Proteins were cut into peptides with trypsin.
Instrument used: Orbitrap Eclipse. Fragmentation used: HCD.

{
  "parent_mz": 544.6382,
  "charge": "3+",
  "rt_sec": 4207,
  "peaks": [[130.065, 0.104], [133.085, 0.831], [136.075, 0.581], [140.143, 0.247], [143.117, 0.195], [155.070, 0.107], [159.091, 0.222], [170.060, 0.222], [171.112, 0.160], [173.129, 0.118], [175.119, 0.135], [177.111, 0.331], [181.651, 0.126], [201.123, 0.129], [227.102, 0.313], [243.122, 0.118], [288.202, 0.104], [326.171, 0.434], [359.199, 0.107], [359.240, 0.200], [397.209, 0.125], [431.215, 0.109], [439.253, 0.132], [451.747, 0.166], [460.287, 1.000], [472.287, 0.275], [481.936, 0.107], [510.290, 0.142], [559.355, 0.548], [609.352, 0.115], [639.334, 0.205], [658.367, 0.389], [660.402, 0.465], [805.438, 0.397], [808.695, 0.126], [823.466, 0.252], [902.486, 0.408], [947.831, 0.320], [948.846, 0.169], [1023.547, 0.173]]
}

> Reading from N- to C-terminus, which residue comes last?
That is arginine (R).

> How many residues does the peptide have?
It contains 15 residues.

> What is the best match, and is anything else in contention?
VAPEVIAEYTVTALR, probability 0.99

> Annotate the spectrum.
imm Y (136.08) | a2 (143.12) | b2 (171.11) | y1 (175.12) | y2 (288.20) | int. PEV (326.17) | y3 (359.24) | b4 (397.21) | int. PEVI (439.25) | y4 (460.29) | int. PEVIA (510.29) | y5 (559.36) | int. PEVIAE (639.33) | y6 (660.40) | y7 (823.47) | y9 (1023.55)

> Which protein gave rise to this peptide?
Fructose-bisphosphate aldolase 5, cytosolic (FBA5, O65581), residues 238 to 252.